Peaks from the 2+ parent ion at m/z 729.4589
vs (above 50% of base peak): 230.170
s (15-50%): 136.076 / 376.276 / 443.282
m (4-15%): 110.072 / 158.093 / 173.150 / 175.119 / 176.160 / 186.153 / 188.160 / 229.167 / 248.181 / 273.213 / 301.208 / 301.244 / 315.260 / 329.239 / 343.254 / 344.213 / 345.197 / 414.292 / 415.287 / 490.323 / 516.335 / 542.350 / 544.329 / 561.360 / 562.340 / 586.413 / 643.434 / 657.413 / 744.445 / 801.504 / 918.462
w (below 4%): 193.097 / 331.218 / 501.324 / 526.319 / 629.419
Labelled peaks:
mz,ion
376.28,y(1) +K[TMT6plex]
586.41,y(3) +PL
643.43,y(4) +G
801.50,y(6) +SA
329.24,b(1) +[TMT6plex]-V
443.28,b(2) +N
544.33,b(3) +T
657.41,b(4) +I
744.45,b(5) +S
526.32,b(3)-H2O
301.24,a(1)
415.29,a(2)
516.34,a(3)
629.42,a(4)
230.17,whole tag
Top candidate: [TMT6plex]-VNTISAGPLK[TMT6plex]
P(correct): 99%
Precursor mass error: +0.9 ppm
Explained intensity: 59%
Bonds covered: 8 of 9
Protein match: Enoyl-ACP reductase (EMIHUDRAFT_462385, R1DPI9)
Measured neutral mass: 1456.903 Da
Termini: one end was not made by the enzyme

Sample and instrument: Species sampled: Emiliania huxleyi. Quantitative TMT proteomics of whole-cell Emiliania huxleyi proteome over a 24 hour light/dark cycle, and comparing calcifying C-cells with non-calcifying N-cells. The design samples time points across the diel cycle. Digestion enzyme: trypsin. The fragmentation method was HCD, and the measurements were made on Q Exactive HF.